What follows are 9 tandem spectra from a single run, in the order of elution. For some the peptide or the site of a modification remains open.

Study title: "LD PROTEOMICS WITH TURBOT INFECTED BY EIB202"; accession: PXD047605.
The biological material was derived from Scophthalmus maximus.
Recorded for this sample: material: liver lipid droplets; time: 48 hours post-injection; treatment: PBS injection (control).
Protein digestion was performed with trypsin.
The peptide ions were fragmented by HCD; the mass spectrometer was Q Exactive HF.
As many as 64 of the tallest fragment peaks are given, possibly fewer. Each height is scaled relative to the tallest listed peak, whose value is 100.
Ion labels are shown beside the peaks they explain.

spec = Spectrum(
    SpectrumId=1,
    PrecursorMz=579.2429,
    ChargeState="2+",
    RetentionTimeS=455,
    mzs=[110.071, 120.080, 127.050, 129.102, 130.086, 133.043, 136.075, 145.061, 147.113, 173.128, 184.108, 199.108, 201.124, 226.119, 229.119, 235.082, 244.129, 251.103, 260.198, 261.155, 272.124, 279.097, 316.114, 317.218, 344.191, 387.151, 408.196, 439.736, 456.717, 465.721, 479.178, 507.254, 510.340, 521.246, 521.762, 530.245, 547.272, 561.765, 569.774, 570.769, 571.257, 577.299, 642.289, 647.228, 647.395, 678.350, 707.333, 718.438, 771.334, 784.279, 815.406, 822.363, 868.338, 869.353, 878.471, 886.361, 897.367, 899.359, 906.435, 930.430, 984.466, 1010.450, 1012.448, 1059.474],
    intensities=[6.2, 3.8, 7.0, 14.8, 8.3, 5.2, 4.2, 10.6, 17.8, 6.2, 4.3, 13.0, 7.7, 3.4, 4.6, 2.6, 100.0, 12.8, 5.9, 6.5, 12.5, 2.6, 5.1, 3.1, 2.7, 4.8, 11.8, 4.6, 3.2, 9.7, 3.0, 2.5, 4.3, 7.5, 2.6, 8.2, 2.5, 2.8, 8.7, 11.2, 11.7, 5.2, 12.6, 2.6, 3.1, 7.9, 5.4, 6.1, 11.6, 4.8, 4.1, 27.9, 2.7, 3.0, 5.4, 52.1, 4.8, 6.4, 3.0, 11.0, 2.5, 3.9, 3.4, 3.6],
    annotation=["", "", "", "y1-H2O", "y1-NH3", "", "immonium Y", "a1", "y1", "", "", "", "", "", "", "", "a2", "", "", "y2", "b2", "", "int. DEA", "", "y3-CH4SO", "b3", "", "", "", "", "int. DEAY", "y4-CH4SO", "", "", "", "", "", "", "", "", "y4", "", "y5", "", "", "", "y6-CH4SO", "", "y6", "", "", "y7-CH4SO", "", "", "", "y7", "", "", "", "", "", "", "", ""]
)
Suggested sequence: [Carbamidomethyl]-DVDEAYM[Oxidation]NK, probability 55% or D[Carbamidomethyl]VDEAYM[Oxidation]NK, probability 10%
The site of the modification is ambiguous.

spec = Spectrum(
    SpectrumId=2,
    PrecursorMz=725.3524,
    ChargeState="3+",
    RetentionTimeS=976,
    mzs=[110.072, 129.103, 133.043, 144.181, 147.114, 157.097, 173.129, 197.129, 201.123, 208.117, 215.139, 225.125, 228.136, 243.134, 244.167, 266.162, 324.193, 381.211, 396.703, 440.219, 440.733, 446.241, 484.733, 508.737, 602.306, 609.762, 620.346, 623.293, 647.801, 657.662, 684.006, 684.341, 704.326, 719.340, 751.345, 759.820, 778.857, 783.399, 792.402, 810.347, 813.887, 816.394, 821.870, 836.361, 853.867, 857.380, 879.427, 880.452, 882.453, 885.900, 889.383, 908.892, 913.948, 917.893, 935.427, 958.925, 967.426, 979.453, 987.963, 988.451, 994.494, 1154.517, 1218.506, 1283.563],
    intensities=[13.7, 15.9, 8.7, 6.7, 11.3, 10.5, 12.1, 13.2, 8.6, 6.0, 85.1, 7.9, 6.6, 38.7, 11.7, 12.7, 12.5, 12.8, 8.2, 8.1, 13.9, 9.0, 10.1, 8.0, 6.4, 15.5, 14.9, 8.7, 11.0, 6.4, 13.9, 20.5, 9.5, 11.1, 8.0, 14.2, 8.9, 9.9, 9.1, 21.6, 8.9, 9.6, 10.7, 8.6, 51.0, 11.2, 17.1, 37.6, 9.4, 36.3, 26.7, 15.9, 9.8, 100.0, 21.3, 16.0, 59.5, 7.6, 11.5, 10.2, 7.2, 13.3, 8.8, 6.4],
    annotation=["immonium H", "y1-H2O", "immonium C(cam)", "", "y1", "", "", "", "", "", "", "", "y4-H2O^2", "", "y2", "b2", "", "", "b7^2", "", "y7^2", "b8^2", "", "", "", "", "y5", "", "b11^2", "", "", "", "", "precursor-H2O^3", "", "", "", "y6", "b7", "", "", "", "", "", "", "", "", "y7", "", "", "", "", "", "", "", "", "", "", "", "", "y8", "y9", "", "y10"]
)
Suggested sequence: HKPVSN[Deamidated]QVEC[Carbamidomethyl]NPYFTQPK, probability 85% or HKPVSNQ[Deamidated]VEC[Carbamidomethyl]NPYFTQPK, probability 10%
The site of the modification is ambiguous.

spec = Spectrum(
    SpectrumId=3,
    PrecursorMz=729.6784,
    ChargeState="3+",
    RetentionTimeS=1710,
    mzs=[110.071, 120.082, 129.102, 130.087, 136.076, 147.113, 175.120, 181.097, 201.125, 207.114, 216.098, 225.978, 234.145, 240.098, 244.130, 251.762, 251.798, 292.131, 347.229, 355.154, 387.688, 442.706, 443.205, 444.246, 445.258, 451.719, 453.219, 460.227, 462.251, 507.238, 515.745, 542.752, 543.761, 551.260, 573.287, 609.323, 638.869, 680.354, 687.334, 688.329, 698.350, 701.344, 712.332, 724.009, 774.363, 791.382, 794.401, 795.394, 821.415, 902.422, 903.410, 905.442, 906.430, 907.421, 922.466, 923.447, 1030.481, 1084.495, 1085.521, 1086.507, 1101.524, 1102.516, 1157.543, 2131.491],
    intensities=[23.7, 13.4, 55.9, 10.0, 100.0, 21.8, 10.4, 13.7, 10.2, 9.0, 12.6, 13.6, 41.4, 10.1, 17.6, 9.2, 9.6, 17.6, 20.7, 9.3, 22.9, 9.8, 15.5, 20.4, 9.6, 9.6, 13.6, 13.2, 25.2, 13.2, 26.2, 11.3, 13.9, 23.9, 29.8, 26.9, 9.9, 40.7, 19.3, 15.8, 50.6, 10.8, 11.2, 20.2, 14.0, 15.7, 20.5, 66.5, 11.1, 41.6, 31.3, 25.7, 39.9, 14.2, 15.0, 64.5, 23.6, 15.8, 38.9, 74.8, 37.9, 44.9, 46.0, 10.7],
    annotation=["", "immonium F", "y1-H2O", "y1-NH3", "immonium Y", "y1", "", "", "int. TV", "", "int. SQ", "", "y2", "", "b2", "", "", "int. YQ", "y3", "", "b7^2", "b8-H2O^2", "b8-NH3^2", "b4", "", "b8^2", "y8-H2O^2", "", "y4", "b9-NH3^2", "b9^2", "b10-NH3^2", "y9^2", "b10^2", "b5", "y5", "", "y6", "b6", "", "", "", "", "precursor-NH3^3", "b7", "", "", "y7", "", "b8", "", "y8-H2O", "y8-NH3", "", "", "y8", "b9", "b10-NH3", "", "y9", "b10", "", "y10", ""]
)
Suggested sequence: KDTVENSQQAYQN[Deamidated]AFDISK, probability 98%

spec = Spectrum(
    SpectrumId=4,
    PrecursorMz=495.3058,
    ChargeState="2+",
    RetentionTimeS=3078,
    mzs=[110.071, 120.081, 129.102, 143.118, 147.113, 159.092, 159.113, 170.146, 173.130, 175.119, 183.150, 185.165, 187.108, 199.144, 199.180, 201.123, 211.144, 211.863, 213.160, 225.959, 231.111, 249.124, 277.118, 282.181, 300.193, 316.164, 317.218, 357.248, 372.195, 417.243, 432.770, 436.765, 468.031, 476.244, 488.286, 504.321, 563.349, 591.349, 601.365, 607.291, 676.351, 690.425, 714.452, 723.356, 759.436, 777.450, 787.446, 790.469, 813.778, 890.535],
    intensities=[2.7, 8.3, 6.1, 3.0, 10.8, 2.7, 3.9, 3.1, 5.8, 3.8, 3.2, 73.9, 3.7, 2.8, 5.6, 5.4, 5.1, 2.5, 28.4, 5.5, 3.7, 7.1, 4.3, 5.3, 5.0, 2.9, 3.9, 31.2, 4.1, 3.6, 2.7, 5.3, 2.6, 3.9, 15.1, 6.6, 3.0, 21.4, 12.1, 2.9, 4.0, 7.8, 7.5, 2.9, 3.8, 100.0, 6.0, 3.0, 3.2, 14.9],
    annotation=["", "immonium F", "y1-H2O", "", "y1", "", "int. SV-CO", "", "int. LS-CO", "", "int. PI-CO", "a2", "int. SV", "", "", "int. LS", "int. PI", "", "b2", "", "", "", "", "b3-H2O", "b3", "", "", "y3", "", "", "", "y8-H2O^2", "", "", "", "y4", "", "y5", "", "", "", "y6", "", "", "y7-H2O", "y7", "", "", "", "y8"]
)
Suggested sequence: VLSVSFPIK, probability 99%

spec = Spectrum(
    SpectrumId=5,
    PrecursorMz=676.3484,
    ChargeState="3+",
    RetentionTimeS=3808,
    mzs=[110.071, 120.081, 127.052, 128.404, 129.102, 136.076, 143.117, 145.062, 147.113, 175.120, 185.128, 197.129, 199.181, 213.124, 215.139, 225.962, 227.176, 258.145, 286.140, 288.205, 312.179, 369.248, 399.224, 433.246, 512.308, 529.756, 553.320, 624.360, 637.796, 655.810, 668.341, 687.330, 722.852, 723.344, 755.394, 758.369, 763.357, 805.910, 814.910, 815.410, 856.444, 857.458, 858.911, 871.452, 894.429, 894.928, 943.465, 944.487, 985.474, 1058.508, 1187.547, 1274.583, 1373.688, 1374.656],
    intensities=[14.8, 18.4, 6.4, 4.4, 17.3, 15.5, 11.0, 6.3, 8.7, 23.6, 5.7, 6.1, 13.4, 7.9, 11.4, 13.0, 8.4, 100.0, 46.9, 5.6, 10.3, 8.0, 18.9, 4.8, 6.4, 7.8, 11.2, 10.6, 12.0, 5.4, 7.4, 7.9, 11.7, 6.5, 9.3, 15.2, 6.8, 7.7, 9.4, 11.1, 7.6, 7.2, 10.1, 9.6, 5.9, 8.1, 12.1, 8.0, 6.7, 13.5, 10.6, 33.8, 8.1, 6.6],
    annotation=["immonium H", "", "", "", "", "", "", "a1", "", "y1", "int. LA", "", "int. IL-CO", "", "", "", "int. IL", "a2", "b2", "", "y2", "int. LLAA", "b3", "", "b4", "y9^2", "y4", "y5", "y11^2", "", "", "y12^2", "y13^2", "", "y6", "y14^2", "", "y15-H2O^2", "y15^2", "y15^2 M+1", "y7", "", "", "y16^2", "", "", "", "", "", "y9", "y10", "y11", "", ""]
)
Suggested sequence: [Carbamidomethyl]-DILLAAVSEDSTMAQIHR, probability 65% or D[Carbamidomethyl]ILLAAVSEDSTMAQIHR, probability 5%
The site of the modification is ambiguous.

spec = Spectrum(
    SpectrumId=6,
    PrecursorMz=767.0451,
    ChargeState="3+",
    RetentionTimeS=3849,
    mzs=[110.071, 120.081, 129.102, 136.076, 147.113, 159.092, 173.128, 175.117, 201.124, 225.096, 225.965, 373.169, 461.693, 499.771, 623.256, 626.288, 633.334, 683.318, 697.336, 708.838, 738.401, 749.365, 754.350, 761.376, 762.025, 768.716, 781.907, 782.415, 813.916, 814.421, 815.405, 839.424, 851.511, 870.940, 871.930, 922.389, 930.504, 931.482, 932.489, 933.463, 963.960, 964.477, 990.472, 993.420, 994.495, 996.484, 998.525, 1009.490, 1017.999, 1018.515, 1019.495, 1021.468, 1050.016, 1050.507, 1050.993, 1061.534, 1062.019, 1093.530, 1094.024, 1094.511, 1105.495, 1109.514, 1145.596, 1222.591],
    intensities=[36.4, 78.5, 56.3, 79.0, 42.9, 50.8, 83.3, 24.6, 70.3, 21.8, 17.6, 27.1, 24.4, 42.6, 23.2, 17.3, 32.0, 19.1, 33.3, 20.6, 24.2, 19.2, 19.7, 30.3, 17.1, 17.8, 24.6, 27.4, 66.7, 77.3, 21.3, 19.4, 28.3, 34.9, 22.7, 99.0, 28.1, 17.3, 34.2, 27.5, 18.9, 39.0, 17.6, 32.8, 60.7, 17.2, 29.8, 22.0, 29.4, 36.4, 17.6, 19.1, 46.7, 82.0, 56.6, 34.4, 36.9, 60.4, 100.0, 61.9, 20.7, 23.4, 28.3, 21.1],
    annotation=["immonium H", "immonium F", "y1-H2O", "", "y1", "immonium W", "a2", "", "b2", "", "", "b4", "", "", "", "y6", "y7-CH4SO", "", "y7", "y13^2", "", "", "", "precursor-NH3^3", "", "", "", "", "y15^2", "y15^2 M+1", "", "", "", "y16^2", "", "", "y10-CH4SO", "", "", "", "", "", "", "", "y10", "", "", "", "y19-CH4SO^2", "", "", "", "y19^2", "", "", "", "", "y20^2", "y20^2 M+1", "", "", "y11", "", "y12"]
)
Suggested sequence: LSGDWNPLH[Carbamidomethyl]IDPSIAAM[Oxidation]GGFK, probability 90%

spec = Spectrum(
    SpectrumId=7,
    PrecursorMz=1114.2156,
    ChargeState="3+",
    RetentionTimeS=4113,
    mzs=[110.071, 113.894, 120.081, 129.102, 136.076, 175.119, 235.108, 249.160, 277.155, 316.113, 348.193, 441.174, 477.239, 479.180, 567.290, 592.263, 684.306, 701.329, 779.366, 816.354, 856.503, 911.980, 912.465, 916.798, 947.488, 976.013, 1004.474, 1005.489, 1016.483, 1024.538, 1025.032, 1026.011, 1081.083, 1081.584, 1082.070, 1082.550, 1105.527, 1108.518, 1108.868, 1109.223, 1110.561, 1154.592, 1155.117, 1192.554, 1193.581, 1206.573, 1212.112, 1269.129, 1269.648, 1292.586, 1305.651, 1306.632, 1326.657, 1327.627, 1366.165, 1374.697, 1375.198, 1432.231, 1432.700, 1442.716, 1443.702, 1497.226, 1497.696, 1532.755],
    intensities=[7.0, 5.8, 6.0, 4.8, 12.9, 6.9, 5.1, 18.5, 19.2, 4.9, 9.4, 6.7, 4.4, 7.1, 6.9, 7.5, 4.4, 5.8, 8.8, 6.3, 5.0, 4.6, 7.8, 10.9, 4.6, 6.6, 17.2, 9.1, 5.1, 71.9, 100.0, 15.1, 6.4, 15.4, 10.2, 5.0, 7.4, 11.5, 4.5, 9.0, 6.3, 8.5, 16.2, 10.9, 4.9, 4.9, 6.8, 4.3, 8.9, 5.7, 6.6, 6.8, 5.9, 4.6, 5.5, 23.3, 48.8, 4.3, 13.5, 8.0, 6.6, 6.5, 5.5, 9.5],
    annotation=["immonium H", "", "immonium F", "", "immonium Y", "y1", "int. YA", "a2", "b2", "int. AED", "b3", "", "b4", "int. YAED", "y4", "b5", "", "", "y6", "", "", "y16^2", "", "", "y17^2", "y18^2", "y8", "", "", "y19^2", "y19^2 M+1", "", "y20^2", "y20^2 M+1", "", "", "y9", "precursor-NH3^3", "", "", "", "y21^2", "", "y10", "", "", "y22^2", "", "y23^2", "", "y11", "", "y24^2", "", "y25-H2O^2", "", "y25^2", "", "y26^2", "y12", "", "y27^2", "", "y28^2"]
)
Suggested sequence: IYAEDPNN[Deamidated]DFLPGAGPLLHLSTPQPDQYTR, probability 40% or IYAEDPNNDFLPGAGPLLHLSTPQPDQYTR selected as M+1, probability 25% or IYAEDPN[Deamidated]NDFLPGAGPLLHLSTPQPDQYTR, probability 20%
Either deamidation, or the instrument picked a heavier isotope.

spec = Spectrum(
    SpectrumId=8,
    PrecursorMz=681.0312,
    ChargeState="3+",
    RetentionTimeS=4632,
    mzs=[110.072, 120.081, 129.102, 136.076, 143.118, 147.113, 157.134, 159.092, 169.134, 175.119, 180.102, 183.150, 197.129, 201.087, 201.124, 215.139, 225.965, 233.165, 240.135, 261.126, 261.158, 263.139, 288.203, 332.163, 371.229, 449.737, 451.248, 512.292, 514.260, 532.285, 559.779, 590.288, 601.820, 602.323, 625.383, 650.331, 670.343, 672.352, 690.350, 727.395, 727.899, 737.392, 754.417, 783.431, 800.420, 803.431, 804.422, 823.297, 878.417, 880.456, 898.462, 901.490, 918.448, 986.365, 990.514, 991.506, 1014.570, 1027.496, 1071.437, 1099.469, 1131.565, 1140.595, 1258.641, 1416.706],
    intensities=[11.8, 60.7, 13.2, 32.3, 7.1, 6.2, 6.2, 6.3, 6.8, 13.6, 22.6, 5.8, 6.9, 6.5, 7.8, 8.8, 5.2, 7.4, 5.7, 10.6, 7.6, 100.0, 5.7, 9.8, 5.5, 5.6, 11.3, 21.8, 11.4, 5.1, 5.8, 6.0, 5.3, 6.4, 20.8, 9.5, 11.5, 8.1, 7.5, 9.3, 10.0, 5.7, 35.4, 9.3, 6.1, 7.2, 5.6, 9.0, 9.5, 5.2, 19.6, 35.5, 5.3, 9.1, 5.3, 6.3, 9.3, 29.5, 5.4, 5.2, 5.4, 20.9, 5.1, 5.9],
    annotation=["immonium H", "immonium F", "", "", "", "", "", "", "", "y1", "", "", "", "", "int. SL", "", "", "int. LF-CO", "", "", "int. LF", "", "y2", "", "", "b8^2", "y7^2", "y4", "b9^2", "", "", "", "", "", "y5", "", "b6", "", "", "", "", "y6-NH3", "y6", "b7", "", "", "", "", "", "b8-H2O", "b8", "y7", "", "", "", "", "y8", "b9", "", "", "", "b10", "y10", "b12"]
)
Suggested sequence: TDRPSLLDELFEISHIR, probability 99%

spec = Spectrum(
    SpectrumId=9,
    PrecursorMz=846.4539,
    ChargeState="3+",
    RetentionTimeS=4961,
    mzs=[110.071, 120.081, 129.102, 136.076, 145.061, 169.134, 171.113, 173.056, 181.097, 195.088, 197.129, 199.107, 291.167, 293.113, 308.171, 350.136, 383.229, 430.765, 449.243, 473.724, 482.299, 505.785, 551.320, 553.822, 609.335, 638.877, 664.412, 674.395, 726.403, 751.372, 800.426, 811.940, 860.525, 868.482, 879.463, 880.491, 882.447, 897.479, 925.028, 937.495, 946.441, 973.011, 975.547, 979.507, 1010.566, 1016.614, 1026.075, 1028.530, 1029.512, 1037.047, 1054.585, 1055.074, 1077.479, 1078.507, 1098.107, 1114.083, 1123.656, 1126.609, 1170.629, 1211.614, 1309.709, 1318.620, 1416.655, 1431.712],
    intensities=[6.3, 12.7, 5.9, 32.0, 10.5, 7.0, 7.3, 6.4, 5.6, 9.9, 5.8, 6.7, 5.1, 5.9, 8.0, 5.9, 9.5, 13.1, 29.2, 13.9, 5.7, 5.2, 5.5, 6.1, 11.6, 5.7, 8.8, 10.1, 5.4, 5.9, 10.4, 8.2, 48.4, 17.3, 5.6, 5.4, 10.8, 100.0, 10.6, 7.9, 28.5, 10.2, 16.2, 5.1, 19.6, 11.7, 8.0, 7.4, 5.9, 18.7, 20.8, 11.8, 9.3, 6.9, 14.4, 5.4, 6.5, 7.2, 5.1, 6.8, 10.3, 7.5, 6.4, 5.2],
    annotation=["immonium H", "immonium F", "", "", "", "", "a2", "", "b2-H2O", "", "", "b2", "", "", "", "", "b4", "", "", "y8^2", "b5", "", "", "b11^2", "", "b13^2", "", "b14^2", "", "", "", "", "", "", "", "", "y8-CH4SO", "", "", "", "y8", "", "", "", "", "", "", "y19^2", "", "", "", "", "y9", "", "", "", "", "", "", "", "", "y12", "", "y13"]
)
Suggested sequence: PTLAVVGFIHALGAIMPQAEM[Oxidation]QAR, probability 85%